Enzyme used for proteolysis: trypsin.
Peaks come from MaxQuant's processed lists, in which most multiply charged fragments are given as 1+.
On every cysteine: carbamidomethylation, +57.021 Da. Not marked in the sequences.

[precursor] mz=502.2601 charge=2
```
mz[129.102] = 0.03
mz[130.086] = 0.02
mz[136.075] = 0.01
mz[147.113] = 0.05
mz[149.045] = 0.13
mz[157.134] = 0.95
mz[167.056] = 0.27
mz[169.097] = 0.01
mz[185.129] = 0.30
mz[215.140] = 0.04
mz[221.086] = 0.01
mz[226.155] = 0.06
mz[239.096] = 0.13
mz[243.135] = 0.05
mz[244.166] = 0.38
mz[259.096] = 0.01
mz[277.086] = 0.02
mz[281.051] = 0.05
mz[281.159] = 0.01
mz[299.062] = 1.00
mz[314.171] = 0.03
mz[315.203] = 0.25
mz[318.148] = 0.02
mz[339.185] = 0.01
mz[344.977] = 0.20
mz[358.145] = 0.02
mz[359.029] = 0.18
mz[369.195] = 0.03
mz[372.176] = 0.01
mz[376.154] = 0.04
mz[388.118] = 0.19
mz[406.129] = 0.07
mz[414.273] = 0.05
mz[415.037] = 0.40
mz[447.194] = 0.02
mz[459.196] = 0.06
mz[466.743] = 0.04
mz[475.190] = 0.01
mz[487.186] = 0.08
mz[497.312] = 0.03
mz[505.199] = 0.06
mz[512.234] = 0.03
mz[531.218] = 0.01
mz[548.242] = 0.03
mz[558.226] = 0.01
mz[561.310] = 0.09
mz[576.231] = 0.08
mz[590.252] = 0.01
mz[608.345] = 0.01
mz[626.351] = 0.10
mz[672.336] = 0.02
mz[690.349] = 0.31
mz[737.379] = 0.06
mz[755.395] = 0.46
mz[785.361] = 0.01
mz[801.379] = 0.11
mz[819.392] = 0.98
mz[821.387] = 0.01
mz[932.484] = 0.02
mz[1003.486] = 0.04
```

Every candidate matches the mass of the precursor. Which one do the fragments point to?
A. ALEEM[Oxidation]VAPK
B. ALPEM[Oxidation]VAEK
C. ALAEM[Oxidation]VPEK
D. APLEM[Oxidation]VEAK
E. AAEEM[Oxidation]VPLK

Which one? A, ALEEM[Oxidation]VAPK.

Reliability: firm, 99%
Fragment annotation:
819.392 y7+
157.134 a2+
755.395 y7-CH4SO+
244.166 y2+
690.349 y6+
185.129 b2+
315.203 y3+
388.118 int(EEM[Oxidation]-H2O)
801.379 y7-H2O+
626.351 y6-CH4SO+
561.310 y5+
406.129 int(EEM[Oxidation])
226.155 y2-H2O+
505.199 int(EEM[Oxidation]V)
414.273 y4+
147.113 y1+
243.135 int(LE)
215.140 int(LE-CO)
466.743 y8++
376.154 int(EM[Oxidation]V)
497.312 y5-CH4SO+
129.102 y1-H2O+
314.171 b3+
130.086 y1-NH3+
318.148 int(M[Oxidation]VA)
672.336 y6-H2O+
447.194 int(EM[Oxidation]VA)
277.086 int(EM[Oxidation])
932.484 y8+
358.145 int(EM[Oxidation]V-H2O)
169.097 int(AP)
281.159 y5++
372.176 int(LEE)
590.252 b5+